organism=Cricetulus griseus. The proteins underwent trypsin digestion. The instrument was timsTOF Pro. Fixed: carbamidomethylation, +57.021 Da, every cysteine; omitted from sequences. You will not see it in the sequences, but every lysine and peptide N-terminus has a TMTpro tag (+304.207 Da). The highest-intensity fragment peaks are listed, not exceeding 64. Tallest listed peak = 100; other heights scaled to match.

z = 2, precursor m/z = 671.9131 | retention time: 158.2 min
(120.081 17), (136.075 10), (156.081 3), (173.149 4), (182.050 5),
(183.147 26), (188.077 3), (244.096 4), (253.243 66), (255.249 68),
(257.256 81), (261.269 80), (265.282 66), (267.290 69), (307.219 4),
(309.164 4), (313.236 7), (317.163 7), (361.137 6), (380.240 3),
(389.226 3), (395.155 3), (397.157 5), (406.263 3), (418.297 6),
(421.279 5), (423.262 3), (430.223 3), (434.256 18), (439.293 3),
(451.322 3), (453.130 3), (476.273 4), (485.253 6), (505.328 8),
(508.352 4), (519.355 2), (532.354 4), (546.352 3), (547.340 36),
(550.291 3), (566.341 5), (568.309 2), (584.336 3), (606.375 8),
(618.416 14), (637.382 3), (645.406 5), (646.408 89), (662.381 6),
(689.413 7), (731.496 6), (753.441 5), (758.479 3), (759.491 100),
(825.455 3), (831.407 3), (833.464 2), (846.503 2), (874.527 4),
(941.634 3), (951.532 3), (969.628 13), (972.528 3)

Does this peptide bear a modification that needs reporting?
None to report.

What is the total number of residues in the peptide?
Length: 9 residues.

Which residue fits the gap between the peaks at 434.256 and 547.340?
The distance between the peaks is 113.084, which fits the residue mass of leucine or isoleucine (L/I), 113.084.

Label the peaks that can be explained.
759.49 = b4 | 646.41 = b3 | 547.34 = b2 | 434.26 = b1 | 618.42 = a3 | 969.63 = b6 | 731.50 = a4 | 584.34 = y5 | 941.63 = a6 | 406.26 = a1

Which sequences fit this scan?
ELVIPLIQN (confidence 85%)

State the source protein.
G-patch domain and KOW motifs-containing protein (Gpkow, G3HNC0), residues 66 to 74 (other genes whose proteins hold it: 1).

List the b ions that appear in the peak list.
b1, b2, b3, b4 and b6.

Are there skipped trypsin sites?
No missed cleavages.